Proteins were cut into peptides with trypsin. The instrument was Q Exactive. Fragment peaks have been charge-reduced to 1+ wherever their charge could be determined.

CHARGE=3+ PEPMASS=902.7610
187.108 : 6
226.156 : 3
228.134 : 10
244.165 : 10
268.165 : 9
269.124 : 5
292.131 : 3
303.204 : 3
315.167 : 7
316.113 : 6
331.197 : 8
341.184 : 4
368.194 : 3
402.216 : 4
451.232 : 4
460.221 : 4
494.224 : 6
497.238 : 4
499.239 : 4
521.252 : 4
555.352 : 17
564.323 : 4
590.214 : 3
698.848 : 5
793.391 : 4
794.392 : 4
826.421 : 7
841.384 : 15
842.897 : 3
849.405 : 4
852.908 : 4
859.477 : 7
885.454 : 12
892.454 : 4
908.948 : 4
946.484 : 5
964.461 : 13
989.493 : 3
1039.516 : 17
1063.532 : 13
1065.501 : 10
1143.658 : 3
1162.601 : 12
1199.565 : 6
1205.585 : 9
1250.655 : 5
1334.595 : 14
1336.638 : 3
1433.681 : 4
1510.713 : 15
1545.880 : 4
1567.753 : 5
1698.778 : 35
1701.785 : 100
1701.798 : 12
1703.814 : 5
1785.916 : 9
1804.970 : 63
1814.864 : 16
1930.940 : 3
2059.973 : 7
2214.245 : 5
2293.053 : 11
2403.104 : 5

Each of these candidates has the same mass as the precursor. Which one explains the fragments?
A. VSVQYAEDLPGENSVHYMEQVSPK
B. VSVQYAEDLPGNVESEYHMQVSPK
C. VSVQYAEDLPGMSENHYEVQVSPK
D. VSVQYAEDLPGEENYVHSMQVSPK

B, i.e. VSVQYAEDLPGNVESEYHMQVSPK. Matched b and y ions per candidate: 7 for A, 12 for B, 7 for C and 7 for D.

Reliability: confident, 99%
Peak annotations: 244.165 (y2), 331.197 (y3), 826.421 (y7), 989.493 (y8), 1205.585 (y10), 1334.595 (y11), 1433.681 (y12), 1701.785 (y15), 1814.864 (y16), 1065.501 (y19 2+), 2293.053 (y20), 187.108 (b2), 226.156 (y2-H2O), 842.897 (y15-NH3 2+), 2403.104 (y21-H2O), 268.165 (b3-H2O), 269.124 (int(PGN)), 315.167 (int(SVQ)), 316.113 (int(AED)), 368.194 (int(PGNV)), 497.238 (int(PGNVE))